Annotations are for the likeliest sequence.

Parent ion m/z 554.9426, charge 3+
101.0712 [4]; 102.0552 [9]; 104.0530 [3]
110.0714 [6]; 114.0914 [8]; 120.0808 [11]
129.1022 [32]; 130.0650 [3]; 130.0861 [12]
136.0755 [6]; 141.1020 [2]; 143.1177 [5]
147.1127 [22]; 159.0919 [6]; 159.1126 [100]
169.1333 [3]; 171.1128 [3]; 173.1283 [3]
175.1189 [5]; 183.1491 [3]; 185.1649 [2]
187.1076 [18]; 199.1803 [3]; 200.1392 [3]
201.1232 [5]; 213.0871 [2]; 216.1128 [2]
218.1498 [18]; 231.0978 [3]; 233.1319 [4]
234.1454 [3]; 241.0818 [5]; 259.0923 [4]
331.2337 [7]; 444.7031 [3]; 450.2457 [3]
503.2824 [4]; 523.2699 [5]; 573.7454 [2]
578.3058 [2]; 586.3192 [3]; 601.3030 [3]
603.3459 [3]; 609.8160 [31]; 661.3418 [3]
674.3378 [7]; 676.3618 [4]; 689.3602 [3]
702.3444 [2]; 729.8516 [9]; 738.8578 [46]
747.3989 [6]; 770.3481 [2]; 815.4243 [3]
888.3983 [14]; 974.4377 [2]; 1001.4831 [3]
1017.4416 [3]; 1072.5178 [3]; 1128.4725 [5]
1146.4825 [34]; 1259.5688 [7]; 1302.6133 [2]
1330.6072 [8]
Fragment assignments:
y1 +K	147.1127
y2 +A	218.1498
y3 +I	331.2337
y5 +GD	503.2824
y6 +W	689.3602
y10(2+)	609.8160
y11(2+) +E	674.3378
y12(2+) +E	738.8578
b2 +SV	187.1076
y1-H2O	129.1022
y1-NH3	130.0861
y2-H2O	200.1392
y2-NH3	201.1232
y10-NH3(2+)	601.3030
y12-H2O(2+)	729.8516
a2	159.1126
internal-EE-CO	231.0978
internal-EE-H2O	241.0818
internal-EE	259.0923
imm E	102.0552
imm F	120.0808
imm W	159.0919
First choice: SVEEPREFWGDIAK
Reliability: almost certain, 99%
Mods: none; Elemental formula: C75H111N19O24; Calculated monoisotopic mass: 1661.8049 Da; Mass error: +0.6 ppm; Explained intensity: 65%; Source protein: Acetyl-coenzyme A synthetase, cytoplasmic (ACSS2, Q9NR19); Neutral mass: 1661.806 Da; Order not shown by the fragments: S1-V2, P5-F8, G10-D11

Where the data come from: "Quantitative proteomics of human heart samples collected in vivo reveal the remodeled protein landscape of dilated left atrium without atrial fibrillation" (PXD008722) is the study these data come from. The sample was taken from Homo sapiens. Sample conditions: material: right atrium biopsy; clinical group: mitral valve regurgitation; fraction: 5. Protease: trypsin. Acquired on Q Exactive with HCD.